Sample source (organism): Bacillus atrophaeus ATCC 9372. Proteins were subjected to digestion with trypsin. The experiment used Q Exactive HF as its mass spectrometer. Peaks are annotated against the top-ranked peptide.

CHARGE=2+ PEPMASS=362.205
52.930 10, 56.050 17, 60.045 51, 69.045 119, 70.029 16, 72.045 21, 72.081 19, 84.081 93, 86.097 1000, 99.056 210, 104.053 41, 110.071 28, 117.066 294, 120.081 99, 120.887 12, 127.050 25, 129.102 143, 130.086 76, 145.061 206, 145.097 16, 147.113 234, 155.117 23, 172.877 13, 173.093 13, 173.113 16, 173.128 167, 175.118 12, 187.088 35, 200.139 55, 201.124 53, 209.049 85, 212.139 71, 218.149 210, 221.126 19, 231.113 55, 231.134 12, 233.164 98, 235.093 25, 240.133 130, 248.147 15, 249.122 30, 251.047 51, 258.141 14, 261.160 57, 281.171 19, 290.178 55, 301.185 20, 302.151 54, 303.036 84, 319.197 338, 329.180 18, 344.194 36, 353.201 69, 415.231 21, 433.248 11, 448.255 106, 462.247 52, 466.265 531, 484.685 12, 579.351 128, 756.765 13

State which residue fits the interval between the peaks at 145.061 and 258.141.
A difference of 113.080 is observed; it matches leucine or isoleucine (L/I), residue mass 113.084.

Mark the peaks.
  60.045 immonium S
  84.081 immonium K-NH3
  86.097 immonium L/I
  117.066 a2
  120.081 immonium F
  127.050 b2-H2O
  129.102 y1-H2O
  130.086 y1-NH3
  145.061 b2
  145.097 int TA-CO
  147.113 y1
  173.093 int TA
  200.139 y2-H2O
  201.124 y2-NH3
  218.149 y2
  221.126 int FT-CO
  231.113 int FT-H2O
  233.164 int LF-CO
  240.133 b3-H2O
  249.122 int FT
  258.141 b3
  261.160 int LF
  281.171 y5-H2O 2+
  290.178 y5 2+
  301.185 y3-H2O
  319.197 y3
  353.201 prec-H2O 2+
  448.255 y4-H2O
  466.265 y4
  579.351 y5

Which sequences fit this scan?
  GSLFTAK | near certain, 99%

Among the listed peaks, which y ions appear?
y1, y2, y3, y4 and y5.

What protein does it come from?
Organic hydroperoxide resistance reductase B (BATR1942_04270, A0ABM5LV27), residues 2 to 8.

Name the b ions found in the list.
b2 and b3.